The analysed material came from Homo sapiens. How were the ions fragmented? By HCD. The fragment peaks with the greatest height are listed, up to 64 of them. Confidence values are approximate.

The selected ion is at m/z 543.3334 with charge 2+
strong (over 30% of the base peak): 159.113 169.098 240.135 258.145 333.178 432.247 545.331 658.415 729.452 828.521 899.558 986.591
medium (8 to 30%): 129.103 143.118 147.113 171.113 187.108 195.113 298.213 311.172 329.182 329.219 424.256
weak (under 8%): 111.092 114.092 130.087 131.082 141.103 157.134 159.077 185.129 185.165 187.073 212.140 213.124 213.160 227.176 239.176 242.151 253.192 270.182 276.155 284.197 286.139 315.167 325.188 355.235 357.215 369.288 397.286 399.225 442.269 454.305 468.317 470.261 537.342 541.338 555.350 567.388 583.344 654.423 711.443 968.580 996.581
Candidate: VSAVALLVGEK
Reliability: 0.99
Runners-up: -
PTMs: none; Formula: C49H88N12O15; Theoretical neutral mass: 1084.6492 Da; Error: +2.8 ppm; Share of listed intensity explained: 87%; Backbone bonds with an ion: 10 of 10; Protein match: Splicing factor C9orf78 (C9orf78, Q9NZ63); Residues the ladder does not order: none
Explained peaks:
- y(1)-18, 129.103
- y(1)-17, 130.087
- int SA-28, 131.082
- int AV-28, 143.118
- y(1), 147.113
- int AL-28, 157.134
- int SA, 159.077
- a(2), 159.113
- b(2)-18, 169.098
- int AV, 171.113
- int AL, 185.129
- int LV-28, 185.165
- int GE, 187.073
- b(2), 187.108
- int LV, 213.160
- int LL, 227.176
- b(3)-18, 240.135
- int AVA, 242.151
- b(3), 258.145
- int LVG, 270.182
- y(2), 276.155
- int VAL, 284.197
- int VGE, 286.139
- int ALL, 298.213
- y(3)-18, 315.167
- int SAVA, 329.182
- a(4), 329.219
- y(3), 333.178
- int AVAL, 355.235
- b(4), 357.215
- int LVGE, 399.225
- y(4), 432.247
- b(6), 541.338
- y(5), 545.331
- b(7), 654.423
- y(6), 658.415
- y(7)-18, 711.443
- y(7), 729.452
- y(8), 828.521
- y(9), 899.558
- y(10)-18, 968.580
- y(10), 986.591